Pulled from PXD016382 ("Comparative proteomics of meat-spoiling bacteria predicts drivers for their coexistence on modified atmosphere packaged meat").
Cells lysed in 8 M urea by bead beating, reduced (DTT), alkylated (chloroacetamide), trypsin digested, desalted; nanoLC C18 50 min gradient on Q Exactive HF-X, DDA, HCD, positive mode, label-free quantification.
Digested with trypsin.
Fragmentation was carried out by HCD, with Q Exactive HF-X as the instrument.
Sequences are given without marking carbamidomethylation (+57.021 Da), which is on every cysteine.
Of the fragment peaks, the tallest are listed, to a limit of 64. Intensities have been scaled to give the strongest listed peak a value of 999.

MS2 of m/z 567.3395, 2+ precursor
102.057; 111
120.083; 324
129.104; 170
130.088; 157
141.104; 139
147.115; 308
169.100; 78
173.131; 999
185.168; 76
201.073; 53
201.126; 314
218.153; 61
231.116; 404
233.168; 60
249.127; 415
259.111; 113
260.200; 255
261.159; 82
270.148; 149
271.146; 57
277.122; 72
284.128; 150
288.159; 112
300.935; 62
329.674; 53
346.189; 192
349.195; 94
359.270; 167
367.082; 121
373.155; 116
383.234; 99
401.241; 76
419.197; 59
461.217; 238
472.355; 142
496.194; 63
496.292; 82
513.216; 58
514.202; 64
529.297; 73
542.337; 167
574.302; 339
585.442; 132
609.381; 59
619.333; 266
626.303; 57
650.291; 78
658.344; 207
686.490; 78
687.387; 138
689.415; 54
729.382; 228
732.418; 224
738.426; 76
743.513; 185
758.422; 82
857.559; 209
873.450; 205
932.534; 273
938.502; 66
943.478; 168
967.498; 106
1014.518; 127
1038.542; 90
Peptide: EFNGTLLVIK [high, 99%]
PTMs: none
Chemical formula: C53H88N12O15
Error: +13.4 ppm
Share of listed intensity explained: 29%
Identified fragments: 249.127: a2, 120.083: F immonium, 147.115: y1, 260.200: y2, 857.559: y8, 743.513: y7, 129.104: y1-H2O, 359.270: y3, 130.088: y1-NH3, 472.355: y4, 585.442: y5, 373.155: b3-H2O, 259.111: b2-H2O, 102.057: a1, 686.490: y6, 277.122: b2
Probable co-eluting peptide: RMLQEAVDALIDNGR (3+), giving 346.189: y3, 401.241: b3, 461.217: y4, 529.297: b4, 574.302: y5, 658.344: b5, 687.387: y6, 729.382: b6, 758.422: y7, 873.450: y8, 943.478: b8, 1014.518: b9